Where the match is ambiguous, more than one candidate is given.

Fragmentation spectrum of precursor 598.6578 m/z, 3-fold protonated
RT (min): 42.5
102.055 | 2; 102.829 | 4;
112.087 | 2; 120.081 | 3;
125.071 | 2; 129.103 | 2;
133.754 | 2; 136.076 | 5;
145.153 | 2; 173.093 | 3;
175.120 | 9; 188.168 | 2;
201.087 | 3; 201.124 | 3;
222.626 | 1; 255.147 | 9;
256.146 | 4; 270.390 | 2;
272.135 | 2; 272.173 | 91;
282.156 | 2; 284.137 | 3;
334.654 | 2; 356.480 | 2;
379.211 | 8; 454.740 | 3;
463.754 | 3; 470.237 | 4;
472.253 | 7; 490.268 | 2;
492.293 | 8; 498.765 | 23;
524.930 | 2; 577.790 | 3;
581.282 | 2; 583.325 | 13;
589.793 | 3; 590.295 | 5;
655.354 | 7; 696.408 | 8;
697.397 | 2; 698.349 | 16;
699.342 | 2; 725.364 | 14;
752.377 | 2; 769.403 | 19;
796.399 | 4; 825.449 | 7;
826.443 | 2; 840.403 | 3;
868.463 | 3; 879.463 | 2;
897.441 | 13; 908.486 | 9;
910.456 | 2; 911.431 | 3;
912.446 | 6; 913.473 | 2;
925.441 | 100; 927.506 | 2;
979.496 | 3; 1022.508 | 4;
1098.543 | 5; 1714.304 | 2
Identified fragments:
m/z 102.055: imm. E
m/z 112.087: imm. R-NH3
m/z 120.081: imm. F
m/z 136.076: imm. Y
m/z 175.120: y1
m/z 379.211: y3
m/z 454.740: b8-H2O++
m/z 463.754: b8++
m/z 470.237: b4
m/z 490.268: internal-VNYL
m/z 492.293: y4
m/z 583.325: b5
m/z 655.354: y5
m/z 696.408: b6
m/z 752.377: y6-NH3
m/z 769.403: y6
m/z 825.449: b7
m/z 868.463: y7
m/z 908.486: b8-H2O
m/z 1098.543: y9
Ranked matches:
1. SRPEILETVNYLFGR (almost certain)
Formula: C81H128N22O24
Bonds covered: 10 of 14
From protein: ATP-dependent helicase/nuclease subunit A (addA, A0A1M6H9V7)
Order not shown by the fragments: S1-E4, F13-G14

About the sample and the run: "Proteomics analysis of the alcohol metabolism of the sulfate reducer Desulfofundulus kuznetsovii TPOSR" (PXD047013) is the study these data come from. This sample is of Desulfofundulus sp. TPOSR origin. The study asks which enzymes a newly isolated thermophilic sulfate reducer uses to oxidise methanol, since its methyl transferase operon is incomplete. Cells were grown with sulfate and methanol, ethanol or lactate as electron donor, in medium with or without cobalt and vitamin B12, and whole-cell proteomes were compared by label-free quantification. Sample conditions: strain: TPOSR (DSM 110707); genome: GCF_011393055.1; material: cells; treatment: lactate (20 mM) as electron donor; time: mid-exponential phase. Digestion: trypsin. Which instrument and fragmentation? Orbitrap Exploris 480 and HCD.